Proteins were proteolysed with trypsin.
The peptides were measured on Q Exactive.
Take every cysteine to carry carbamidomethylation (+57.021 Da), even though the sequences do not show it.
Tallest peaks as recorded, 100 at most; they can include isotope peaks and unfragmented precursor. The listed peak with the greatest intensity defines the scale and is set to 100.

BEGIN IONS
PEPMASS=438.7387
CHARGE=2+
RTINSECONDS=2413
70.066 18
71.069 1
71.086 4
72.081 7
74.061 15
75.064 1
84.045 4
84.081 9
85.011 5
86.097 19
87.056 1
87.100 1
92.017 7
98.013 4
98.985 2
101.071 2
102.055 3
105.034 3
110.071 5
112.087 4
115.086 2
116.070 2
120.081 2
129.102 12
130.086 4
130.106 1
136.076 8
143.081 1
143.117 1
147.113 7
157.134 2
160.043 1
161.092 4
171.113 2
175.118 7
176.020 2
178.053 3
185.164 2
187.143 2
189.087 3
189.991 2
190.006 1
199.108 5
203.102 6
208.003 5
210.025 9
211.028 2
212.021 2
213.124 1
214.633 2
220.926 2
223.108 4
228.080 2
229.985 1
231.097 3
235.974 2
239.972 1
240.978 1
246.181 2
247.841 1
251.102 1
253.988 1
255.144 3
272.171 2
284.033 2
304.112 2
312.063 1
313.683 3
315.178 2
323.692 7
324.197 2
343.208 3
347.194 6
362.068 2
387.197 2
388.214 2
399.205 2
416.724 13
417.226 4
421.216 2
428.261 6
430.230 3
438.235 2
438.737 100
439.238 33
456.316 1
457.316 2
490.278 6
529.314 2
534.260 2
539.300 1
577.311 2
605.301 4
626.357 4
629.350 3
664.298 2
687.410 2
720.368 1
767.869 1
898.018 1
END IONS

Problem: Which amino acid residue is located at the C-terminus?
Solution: R = arginine.

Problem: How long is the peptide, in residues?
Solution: 7 amino acid residues.

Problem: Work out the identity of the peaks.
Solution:
175.118	y1
272.171	y2
343.208	y3
490.278	y4
323.692	y5^2
388.214	y6^2
231.097	b2
387.197	b3
534.260	b4
605.301	b5
255.144	y2-NH3
629.350	y5-NH3
315.178	y5-NH3^2
74.061	a1
203.102	a2
577.311	a5
438.737	prec^2
70.066	immonium P
84.045	immonium E-H2O
102.055	immonium E
112.087	immonium R-NH3
120.081	immonium F
71.069	immonium P iso1
75.064	a1 iso1
324.197	y5^2 iso1
439.238	prec^2 iso1

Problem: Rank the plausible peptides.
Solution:
#1 TERFAPR - 99%

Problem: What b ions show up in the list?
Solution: b2, b3, b4 and b5.